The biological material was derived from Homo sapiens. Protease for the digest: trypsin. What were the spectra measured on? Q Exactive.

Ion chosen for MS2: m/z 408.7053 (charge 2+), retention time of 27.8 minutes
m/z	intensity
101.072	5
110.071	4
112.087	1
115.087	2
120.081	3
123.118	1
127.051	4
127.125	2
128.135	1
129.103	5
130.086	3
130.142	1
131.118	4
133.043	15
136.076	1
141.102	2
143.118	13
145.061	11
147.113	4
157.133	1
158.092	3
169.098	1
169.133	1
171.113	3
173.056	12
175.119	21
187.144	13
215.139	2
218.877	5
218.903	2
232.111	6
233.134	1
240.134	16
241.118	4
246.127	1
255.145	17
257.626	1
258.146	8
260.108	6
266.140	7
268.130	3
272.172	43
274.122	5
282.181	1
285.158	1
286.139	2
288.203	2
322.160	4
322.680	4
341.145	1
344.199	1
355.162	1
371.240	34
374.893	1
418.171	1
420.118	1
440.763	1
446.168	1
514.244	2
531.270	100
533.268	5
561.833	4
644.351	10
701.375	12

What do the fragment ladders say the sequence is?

The precursor sits at m/z 408.7053 with charge 2+, so the neutral mass is 815.396 Da.

y series, reading in from the C-terminus, initial value water plus a proton (19.018):
y1 175.119: +156.101 = R
y2 272.172: +97.053 = P
y3 371.240: +99.068 = V
y4 531.270: +160.030 = C(+57.02)
y5 644.351: +113.081 = L/I
y6 701.375: +57.024 = G
Step from the last y ion to MH+: 115.03 = D

b ladder, read from the N-terminal end, beginning with a proton (1.007):
b2 173.056: +172.049 = a gap, perhaps D + G
b3 286.139: +113.083 = L/I
b4 446.168: +160.029 = C(+57.02)
Difference between MH+ less water and the last b ion: 352.22 = a stretch of undetermined residues

The peptide DGLC[+57.0215]VPR is the match, with a theoretical mass of 815.396 Da. Telling L from I takes more than these masses.

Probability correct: 99%
Fragment matches: 531.270 is y4 | 272.172 is y2 | 371.240 is y3 | 175.119 is y1 | 255.145 is y2-NH3 | 133.043 is immonium C(cam) | 143.118 is internal GL-CO | 173.056 is b2 | 701.375 is y6 | 145.061 is a2 | 644.351 is y5 | 258.146 is a3 | 266.140 is y4²⁺ | 232.111 is internal C[+57.0215]V-CO | 260.108 is internal C[+57.0215]V | 274.122 is internal LC[+57.0215] | 322.680 is y5²⁺ | 158.092 is y1-NH3 | 171.113 is internal GL | 268.130 is b3-H2O | 514.244 is y4-NH3 | 286.139 is b3 | 112.087 is immonium R-NH3 | 246.127 is internal LC[+57.0215]-CO | 446.168 is b4 | 257.626 is y4-NH3²⁺